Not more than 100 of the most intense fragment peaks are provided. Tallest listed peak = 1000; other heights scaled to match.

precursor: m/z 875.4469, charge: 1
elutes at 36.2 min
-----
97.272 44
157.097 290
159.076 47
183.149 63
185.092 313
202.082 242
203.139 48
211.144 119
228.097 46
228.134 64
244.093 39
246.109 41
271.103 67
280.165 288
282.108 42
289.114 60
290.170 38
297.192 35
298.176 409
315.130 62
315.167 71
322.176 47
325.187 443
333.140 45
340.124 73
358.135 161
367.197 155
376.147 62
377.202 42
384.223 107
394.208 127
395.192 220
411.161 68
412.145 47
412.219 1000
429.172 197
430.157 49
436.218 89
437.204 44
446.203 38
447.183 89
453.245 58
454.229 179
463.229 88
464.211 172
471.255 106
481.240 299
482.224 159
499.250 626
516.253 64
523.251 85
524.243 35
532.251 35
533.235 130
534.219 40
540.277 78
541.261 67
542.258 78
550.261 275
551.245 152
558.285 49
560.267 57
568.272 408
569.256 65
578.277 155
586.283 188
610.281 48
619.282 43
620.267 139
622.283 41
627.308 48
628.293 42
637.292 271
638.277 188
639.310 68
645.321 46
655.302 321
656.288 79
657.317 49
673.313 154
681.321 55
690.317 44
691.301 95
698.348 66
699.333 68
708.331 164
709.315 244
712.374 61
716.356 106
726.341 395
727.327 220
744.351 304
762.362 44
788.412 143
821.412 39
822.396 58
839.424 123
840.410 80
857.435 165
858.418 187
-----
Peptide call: SPLNSSSAL (prob. 0.99)
Formula: C36H62N10O15; Calculated monoisotopic mass: 874.4396 Da; Backbone bonds with an ion: 8 of 8; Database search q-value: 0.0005; Organism: Homo sapiens; Neutral mass: 874.440 Da
Matched peaks: 157.10 -> a2, 159.08 -> int SA, 183.15 -> int PL-CO, 185.09 -> b2, 202.08 -> int NS, 203.14 -> y2, 211.14 -> int PL, 228.10 -> int SSA-H2O, 228.13 -> int LN, 246.11 -> int SSA, 271.10 -> int NSS-H2O, 289.11 -> int NSS, 290.17 -> y3, 298.18 -> b3, 315.17 -> int LNS, 325.19 -> int PLN, 333.14 -> int SSSA, 376.15 -> int NSSS, 377.20 -> y4, 384.22 -> a4, 394.21 -> b4-H2O, 395.19 -> b4-NH3, 412.22 -> b4, 471.26 -> a5, 481.24 -> b5-H2O, 482.22 -> b5-NH3, 499.25 -> b5, 558.29 -> a6, 560.27 -> y6-H2O, 568.27 -> b6-H2O, 569.26 -> b6-NH3, 578.28 -> y6, 586.28 -> b6, 645.32 -> a7, 655.30 -> b7-H2O, 656.29 -> b7-NH3, 673.31 -> b7, 716.36 -> a8, 726.34 -> b8-H2O, 727.33 -> b8-NH3, 744.35 -> b8, 788.41 -> y8, 857.44 -> precursor-H2O, 858.42 -> precursor-NH3

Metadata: Sampled organism(s): Homo sapiens. Note that the peptides were measured with no protease digestion. Acquired on Q Exactive with HCD.